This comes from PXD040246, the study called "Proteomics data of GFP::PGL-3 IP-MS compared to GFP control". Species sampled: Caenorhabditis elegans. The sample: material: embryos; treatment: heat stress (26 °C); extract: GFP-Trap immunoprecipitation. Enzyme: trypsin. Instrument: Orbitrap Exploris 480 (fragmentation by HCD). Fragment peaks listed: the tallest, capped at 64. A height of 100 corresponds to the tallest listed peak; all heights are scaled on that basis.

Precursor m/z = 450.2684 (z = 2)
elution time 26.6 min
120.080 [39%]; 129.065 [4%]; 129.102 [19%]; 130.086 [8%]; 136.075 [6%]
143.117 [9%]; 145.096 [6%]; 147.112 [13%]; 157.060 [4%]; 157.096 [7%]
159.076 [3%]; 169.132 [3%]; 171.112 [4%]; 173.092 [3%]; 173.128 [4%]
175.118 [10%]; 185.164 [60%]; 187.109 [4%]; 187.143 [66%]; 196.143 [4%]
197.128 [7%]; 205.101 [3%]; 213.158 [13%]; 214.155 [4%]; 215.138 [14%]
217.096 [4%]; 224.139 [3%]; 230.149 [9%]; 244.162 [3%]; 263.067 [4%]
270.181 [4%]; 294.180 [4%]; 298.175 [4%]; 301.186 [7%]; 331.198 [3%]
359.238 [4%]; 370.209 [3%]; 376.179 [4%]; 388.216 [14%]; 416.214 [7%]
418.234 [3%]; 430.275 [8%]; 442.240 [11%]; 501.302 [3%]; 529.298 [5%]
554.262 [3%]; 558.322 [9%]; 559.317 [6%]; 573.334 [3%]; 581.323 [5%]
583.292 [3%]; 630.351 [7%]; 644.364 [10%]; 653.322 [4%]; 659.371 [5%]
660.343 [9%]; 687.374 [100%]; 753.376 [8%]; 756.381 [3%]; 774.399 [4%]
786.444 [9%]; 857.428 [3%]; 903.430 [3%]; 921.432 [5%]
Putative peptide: LVGAEALAR - confident
Chemical formula: C39H70N12O12
Mass error: -1.5 ppm
Explained intensity: 35%
Bonds covered: 7 of 8
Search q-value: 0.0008
Protein match: HEAT repeat-containing protein 5B (soap-1, O01485)
Residues: 890-898
Observed mass: 898.522 Da
Residues whose order the peaks leave open: L7-A8
Interpreted peaks:
- 175.118: y1
- 185.164: a2
- 213.158: b2
- 270.181: b3
- 359.238: y3
- 430.275: y4
- 559.317: y5
- 630.351: y6
- 687.374: y7
- 786.444: y8